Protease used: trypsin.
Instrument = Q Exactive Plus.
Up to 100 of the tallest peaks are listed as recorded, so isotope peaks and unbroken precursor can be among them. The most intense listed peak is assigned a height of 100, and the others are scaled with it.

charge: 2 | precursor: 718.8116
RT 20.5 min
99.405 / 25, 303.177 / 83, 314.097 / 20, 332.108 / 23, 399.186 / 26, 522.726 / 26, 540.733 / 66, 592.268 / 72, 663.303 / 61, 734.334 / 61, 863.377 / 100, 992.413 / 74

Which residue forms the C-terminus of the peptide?
Arginine [R].

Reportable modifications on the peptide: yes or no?
No, none to report.

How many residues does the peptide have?
The peptide is 13 residues long.

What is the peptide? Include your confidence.
1. ESDLEEAASSDQR: 0.99

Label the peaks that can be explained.
863.377 → y8
303.177 → y2
992.413 → y9
592.268 → y5
734.334 → y7
663.303 → y6
332.108 → b3
314.097 → b3-H2O

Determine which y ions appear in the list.
y2, y5, y6, y7, y8 and y9.